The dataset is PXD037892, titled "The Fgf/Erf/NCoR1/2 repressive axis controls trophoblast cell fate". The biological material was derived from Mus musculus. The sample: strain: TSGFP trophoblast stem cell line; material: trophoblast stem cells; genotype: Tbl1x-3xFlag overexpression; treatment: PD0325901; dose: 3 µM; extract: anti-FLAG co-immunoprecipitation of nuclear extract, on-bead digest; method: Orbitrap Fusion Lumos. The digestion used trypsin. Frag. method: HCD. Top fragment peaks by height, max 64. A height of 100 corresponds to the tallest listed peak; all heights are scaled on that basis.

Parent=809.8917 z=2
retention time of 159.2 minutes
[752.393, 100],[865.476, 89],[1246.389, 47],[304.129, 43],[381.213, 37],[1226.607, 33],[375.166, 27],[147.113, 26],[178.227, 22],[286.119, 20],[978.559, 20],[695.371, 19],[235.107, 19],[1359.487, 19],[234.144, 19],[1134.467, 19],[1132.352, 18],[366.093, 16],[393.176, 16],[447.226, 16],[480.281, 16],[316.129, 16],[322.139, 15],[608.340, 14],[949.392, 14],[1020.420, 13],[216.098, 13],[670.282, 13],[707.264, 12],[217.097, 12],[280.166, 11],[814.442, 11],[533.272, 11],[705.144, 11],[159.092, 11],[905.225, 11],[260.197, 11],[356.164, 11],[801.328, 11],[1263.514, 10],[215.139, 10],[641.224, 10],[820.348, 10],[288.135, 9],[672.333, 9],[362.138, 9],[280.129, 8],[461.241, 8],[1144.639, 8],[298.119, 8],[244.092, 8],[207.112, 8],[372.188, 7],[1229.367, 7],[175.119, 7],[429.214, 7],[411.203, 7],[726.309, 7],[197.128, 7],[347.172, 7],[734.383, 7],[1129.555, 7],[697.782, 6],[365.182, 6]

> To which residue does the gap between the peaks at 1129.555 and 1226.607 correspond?
Measured gap 97.052 versus residue mass 97.053: a match to proline (P).

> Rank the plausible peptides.
FSSAPC(triox)LLGSQVFSK (90%)

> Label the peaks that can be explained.
147.113 = y1 | 207.112 = a2 | 216.098 = int. SQ | 217.097 = b2-H2O | 234.144 = y2 | 235.107 = b2 | 304.129 = b3-H2O | 322.139 = b3 | 362.138 = int. PC(triox)L | 365.182 = a4 | 372.188 = int. GSQV | 375.166 = b4-H2O | 381.213 = y3 | 393.176 = b4 | 480.281 = y4 | 608.340 = y5 | 641.224 = b6 | 695.371 = y6 | 734.383 = y7-H2O | 752.393 = y7 | 865.476 = y8 | 978.559 = y9 | 1129.555 = y10 | 1226.607 = y11

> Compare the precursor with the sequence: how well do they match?
Using the theoretical m/z of 809.8927, one obtains an error of -1.2 ppm.

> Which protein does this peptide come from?
E3 ubiquitin-protein ligase TRIM35 (Trim35, Q8C006), residues 339 to 353.